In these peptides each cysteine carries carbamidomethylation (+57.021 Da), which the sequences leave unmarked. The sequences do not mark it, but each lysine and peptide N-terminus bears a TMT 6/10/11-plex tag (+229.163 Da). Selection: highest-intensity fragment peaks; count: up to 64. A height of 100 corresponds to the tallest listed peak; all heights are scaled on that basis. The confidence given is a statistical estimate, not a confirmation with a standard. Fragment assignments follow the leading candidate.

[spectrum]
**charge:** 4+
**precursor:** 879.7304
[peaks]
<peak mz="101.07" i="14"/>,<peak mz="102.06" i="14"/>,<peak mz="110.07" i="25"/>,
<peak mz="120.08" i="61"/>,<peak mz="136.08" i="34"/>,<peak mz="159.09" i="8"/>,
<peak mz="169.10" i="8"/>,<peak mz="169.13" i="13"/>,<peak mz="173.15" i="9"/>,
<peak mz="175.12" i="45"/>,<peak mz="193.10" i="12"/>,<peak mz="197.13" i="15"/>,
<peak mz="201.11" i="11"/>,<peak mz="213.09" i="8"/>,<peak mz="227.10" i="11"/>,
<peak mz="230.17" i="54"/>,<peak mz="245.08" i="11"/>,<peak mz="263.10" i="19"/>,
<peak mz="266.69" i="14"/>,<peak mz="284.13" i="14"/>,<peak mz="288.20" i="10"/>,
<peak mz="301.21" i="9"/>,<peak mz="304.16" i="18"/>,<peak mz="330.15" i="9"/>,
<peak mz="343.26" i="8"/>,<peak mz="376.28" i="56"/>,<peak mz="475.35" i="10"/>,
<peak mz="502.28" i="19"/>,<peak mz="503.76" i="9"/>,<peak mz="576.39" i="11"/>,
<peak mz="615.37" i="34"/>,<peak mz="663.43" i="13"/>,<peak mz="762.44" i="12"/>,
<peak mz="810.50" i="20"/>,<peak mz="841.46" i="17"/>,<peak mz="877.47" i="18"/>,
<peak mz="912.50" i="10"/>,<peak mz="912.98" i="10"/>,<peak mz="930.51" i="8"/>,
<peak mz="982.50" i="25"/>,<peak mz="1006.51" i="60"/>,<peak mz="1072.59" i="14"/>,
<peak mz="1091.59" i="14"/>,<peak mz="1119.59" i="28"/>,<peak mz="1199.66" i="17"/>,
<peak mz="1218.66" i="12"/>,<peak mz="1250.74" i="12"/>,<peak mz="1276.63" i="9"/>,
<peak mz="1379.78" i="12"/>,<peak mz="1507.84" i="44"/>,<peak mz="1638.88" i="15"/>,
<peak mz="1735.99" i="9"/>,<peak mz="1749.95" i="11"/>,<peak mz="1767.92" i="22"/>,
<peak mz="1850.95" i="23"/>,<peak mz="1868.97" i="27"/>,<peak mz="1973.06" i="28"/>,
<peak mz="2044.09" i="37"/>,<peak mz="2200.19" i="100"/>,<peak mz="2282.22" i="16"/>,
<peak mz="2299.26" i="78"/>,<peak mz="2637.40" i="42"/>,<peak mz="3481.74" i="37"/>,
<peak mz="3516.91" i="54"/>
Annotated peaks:
m/z 101.07: Imm-Q
m/z 102.06: Imm-E
m/z 120.08: Imm-F
m/z 136.08: Imm-Y
m/z 230.17: tag ion
m/z 330.15: int(PMT)
m/z 376.28: y1
m/z 576.39: y3
m/z 663.43: y4
m/z 810.50: y5
m/z 930.51: y15-H2O++
m/z 1250.74: b7
m/z 1379.78: b8
m/z 1507.84: b9
m/z 1638.88: b10
m/z 1767.92: b11
m/z 1850.95: b12-H2O
m/z 1868.97: b12
Rank 1: KMLQGYAEQMETPVPMTAQLFSSLK
P(correct): 90%
Mods: only the fixed ones
Elemental formula: C149[13C]12H262N33[15N]3O44S3
Explained intensity: 31%
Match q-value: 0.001
Taxon: Cupriavidus necator
Observed mass: 3514.892 Da

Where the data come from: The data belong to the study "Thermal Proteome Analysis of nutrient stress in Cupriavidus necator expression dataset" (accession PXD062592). The sample was taken from Cupriavidus necator H16. Recorded for this sample: strain: H16; material: cells. Protease for the digest: trypsin. MS instrument: Q Exactive. These are deconvoluted peaks, so an ion of higher charge, the precursor included, can appear at its 1+ m/z.